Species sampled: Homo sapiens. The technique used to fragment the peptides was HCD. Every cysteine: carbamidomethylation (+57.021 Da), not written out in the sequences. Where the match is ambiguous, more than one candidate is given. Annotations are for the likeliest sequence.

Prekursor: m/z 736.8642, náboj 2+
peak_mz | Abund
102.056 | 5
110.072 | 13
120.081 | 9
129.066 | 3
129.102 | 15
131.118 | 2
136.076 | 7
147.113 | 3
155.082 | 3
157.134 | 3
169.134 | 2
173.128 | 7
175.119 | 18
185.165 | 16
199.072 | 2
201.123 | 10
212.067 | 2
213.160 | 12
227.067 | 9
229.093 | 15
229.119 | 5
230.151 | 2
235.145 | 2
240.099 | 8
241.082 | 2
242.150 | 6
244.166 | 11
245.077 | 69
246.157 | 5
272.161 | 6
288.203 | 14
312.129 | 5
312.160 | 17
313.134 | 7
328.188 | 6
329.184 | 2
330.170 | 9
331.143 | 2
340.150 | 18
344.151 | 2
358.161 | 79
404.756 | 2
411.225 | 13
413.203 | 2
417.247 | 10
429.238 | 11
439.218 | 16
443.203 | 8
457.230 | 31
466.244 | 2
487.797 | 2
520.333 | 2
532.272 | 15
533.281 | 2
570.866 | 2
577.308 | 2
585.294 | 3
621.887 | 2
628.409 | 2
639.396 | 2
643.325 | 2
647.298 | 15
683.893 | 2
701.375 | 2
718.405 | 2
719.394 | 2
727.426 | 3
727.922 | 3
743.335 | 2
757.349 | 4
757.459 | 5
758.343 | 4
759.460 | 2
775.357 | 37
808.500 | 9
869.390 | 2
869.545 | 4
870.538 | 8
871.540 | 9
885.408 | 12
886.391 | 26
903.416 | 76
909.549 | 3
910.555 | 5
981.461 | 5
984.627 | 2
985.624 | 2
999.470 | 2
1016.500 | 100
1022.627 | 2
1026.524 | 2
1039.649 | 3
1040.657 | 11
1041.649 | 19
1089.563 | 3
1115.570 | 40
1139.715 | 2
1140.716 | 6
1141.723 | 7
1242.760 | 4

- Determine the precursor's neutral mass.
  Subtract 1.00728 from the m/z and multiply the result by 2: 1471.714 Da.

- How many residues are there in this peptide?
  Number of residues: 12.

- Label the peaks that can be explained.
  - 102.056: a1+
- 175.119: y1+
- 185.165: int. IV-CO
- 201.123: int. DI-CO
- 213.160: int. IV
- 227.067: b2-H2O+
- 229.119: int. DI
- 242.150: int. IQ
- 245.077: b2+
- 288.203: y2+
- 328.188: int. DIV
- 340.150: b3-H2O+
- 358.161: b3+
- 417.247: y3+
- 439.218: b4-H2O+
- 443.203: y7-H2O++
- 457.230: b4+
- 532.272: y4+
- 647.298: y5+
- 757.349: y6-H2O+
- 775.357: y6+
- 885.408: y7-H2O+
- 886.391: y7-NH3+
- 903.416: y7+
- 999.470: y8-NH3+
- 1016.500: y8+
- 1115.570: y9+

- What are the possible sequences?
  EDIVIQQDDEIR, almost certain

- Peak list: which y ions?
  y1, y2, y3, y4, y5, y6, y7, y8 and y9.

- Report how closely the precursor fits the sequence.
  The calculated m/z comes out at 736.8650, for an error of -1.1 ppm.